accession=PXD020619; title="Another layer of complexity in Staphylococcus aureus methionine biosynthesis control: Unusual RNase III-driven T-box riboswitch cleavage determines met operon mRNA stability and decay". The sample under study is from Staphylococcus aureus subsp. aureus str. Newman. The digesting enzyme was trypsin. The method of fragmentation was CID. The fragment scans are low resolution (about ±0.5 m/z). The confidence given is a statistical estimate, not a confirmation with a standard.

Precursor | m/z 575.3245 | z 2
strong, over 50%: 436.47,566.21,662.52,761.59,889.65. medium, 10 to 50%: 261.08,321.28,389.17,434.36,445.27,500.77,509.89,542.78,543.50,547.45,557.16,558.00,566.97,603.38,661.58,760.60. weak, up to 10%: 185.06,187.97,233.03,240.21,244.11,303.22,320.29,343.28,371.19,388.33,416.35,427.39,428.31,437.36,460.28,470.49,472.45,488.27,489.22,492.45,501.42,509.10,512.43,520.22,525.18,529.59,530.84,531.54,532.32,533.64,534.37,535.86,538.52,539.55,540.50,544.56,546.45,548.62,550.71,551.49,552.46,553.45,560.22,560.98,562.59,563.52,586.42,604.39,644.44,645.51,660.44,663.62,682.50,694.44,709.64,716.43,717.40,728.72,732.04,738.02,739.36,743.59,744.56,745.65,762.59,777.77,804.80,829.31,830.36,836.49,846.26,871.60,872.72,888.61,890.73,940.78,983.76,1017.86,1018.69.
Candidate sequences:
1. MEQVDLIK(+8)R(+10) (prob. 99%)
Molecular formula: C36[13C]12H86N8[15N]6O15S
Theoretical neutral mass: 1148.6342 Da
Precursor mass error: +0.2 ppm
Explained intensity: 60%
Backbone bonds with an ion: 7 of 8
From protein: HTH-type transcriptional regulator MgrA (mgrA, P0C1S0)
Taxon: Staphylococcus aureus
Stretches of unproven order: K8-R9
Fragment ions:
233.03 a2
261.08 b2
303.22 y2-H2O
321.28 y2
371.19 b3-H2O
389.17 b3
416.35 y3-H2O
434.36 y3
436.47 y7-H2O^2+
445.27 y7^2+
488.27 b4
489.22 b4 isotope
509.89 y8^2+
547.45 y4
548.62 y4 isotope
566.21 precursor-H2O^2+
603.38 b5
604.39 b5 isotope
644.44 y5-H2O
662.52 y5
663.62 y5 isotope
716.43 b6
717.40 b6 isotope
743.59 y6-H2O
744.56 y6-NH3
745.65 y6-NH3 isotope
761.59 y6
762.59 y6 isotope
829.31 b7
830.36 b7 isotope
871.60 y7-H2O
889.65 y7
890.73 y7 isotope
1018.69 y8